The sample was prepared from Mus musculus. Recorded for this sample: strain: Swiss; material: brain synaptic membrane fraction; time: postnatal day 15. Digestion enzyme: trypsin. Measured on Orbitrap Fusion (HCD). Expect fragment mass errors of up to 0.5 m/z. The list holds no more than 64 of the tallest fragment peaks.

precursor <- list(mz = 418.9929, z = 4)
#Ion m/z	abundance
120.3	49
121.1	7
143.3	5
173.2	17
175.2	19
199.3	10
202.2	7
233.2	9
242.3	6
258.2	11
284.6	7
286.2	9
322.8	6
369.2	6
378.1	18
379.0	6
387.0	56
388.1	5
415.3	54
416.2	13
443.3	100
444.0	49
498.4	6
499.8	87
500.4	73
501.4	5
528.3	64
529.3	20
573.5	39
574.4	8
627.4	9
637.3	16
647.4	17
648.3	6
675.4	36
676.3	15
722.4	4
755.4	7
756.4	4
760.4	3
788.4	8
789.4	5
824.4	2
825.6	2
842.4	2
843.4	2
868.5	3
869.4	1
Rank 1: REELFLLQEALRR
Assignment confidence: 99%
Precursor mass error: +0.3 ppm | Explained intensity: 69% | Backbone bonds with an ion: 8 of 12 | Source protein: Kinesin-like protein KIF21B (Kif21b, Q9QXL1) | Species: Mus musculus | Measured neutral mass: 1671.942 Da | Stretches of unproven order: R1-E2, E9-R12
Explained peaks: 443.3: y7++; 499.8: y8++; 528.3: b4; 387.0: y6++; 415.3: b3; 120.3: Imm-F; 573.5: y9++; 675.4: b5; 529.3: b4 iso1; 175.2: y1; 647.4: a5; 676.3: b5 iso1; 416.2: b3 iso1; 199.3: b3-H2O++; 627.4: y5-NH3; 286.2: b2; 788.4: b6; 322.8: y5++; 498.4: y4-NH3; 789.4: b6 iso1; 868.5: y7-NH3; 869.4: y7-NH3 iso1